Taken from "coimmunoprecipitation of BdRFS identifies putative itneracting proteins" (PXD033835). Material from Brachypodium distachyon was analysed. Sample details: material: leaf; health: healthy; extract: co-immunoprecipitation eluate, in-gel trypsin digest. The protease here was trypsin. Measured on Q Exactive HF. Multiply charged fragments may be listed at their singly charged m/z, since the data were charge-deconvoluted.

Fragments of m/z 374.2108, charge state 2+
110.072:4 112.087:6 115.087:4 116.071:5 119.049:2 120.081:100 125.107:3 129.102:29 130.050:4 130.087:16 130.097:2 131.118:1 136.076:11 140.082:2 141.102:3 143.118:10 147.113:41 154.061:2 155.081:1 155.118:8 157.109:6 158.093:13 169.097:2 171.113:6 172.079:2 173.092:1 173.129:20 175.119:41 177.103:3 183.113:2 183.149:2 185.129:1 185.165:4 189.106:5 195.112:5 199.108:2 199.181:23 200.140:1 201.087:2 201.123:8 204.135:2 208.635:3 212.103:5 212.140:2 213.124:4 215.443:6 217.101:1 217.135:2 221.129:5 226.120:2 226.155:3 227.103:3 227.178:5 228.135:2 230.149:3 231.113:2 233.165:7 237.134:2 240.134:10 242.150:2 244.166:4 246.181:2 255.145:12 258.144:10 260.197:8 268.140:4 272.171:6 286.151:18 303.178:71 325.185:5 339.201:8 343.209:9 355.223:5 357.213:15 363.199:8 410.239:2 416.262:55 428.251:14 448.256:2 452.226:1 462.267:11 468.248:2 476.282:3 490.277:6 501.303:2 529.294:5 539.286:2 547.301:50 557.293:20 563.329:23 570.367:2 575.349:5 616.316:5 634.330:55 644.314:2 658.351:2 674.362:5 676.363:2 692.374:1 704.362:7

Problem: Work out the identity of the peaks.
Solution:
175.119 y1+
272.171 y2+
343.209 y3+
490.277 y4+
547.301 y5+
634.330 y6+
201.123 b2+
258.144 b3+
157.109 y1-H2O+
158.093 y1-NH3+
255.145 y2-NH3+
616.316 y6-H2O+
183.113 b2-H2O+
240.134 b3-H2O+
173.129 a2+
230.149 a3+
112.087 R-NH3 immonium
120.081 F immonium

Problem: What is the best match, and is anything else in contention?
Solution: LSGFAPR
Conf.: 0.99

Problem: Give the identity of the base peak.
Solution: mz=120.081; ion=F immonium; description=the immonium ion of phenylalanine

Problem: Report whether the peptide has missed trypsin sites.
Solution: None present.